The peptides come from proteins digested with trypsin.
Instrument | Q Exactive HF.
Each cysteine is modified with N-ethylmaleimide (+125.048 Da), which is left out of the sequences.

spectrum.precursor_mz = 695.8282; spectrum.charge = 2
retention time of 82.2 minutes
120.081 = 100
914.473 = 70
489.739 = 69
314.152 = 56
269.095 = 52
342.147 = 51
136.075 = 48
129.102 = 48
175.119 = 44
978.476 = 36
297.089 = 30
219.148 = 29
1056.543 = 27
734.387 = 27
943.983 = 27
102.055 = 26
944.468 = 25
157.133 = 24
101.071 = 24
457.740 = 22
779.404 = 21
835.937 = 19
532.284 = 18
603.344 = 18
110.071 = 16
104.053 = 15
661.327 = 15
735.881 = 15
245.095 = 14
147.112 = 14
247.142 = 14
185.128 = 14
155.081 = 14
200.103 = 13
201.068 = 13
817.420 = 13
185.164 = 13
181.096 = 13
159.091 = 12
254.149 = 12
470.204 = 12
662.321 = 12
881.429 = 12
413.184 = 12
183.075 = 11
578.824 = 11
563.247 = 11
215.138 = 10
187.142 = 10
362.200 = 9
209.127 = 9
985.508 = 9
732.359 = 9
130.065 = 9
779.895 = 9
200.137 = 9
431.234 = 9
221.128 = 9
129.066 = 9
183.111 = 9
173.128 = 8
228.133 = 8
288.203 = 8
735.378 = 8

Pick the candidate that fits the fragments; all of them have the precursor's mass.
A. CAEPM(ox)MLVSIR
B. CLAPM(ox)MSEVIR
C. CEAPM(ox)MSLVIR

CLAPM(ox)MSEVIR, candidate B. Match counts for b and y ions: 2 for A, 9 for B and 2 for C.

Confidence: 95%
Annotated peaks:
mz,ion
102.06,imm(E)
104.05,imm(M)
175.12,y1+
201.07,a1+
288.20,y2+
314.15,a2+
342.15,b2+
413.18,b3+
457.74,y8-CH4SO++
489.74,y8++
603.34,y5+
734.39,y6+
817.42,y7-CH4SO+
881.43,y7+
914.47,y8-CH4SO+
978.48,y8+
985.51,y9-CH4SO+